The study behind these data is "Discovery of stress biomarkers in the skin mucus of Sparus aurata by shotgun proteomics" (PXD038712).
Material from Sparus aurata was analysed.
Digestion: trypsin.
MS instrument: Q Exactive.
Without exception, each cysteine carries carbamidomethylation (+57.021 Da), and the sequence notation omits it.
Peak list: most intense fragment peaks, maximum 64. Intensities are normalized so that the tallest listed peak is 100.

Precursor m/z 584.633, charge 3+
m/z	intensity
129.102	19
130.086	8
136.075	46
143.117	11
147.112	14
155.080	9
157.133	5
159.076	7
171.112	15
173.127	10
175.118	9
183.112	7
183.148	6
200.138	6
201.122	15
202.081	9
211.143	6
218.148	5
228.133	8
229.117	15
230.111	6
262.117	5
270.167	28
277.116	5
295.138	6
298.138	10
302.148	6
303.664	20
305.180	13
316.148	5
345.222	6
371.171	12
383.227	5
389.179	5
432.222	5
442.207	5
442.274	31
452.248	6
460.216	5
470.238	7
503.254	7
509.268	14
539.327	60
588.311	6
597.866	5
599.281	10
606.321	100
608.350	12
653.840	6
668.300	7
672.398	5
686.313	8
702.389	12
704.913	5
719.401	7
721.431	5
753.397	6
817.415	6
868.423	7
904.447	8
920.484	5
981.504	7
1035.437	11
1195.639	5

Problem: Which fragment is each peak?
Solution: 147.112 (y1 +K) | 218.148 (y2 +A) | 305.180 (y3 +S) | 452.248 (y4 +F) | 509.268 (y5 +G) | 606.321 (y6 +P) | 303.664 (y6²⁺) | 719.401 (y7 +L) | 920.484 (y9 +SN) | 171.112 (b2 +VA) | 129.102 (y1-H2O) | 130.086 (y1-NH3) | 200.138 (y2-H2O) | 201.122 (y2-NH3) | 588.311 (y6-H2O) | 143.117 (a2) | 302.148 (int. PGF) | 389.179 (int. PGFS) | 460.216 (int. PGFSA)

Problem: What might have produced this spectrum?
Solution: VALNFESASNLPGFSAK (high, 90%)

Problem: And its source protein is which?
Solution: Caspase-3 (CASP3, A0A671VEE6), residues 256 to 272.

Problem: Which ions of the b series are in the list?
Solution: b2.

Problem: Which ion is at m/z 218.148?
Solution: Peak m/z 218.148 -> y2: the last 2 residues (AK), charge 1+.